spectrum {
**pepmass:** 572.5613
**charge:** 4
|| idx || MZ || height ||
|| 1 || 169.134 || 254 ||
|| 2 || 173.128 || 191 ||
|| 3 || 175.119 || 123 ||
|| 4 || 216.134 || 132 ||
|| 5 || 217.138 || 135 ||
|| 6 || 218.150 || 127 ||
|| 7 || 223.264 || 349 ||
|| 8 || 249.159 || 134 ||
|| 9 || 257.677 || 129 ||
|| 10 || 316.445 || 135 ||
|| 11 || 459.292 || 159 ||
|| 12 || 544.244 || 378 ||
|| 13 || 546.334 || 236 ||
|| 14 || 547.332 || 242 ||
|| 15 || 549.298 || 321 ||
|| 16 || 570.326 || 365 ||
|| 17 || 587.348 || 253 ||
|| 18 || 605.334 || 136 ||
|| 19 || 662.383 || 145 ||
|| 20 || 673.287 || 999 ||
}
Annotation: 218.150 = y2; 459.292 = y5; 587.348 = y6; 544.244 = b5; 673.287 = b6; 570.326 = y6-17; 216.134 = int(SK)
ID: RGQSDEVTVSKLAETVQGALAK
How sure: weak, 60%
Other contenders: another sequence or form, weak, 40%

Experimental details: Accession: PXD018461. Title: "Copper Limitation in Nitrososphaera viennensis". The origin of the sample is Nitrososphaera viennensis EN76. Sample details: strain: EN76; material: cells; treatment: copper limitation (TETA chelator); time: 13 days; extract: TRIzol protein extract. The peptides come from proteins digested with trypsin. Run on Q Exactive Plus. Fragment m/z values are singly charged equivalents where a charge could be assigned, and as recorded otherwise.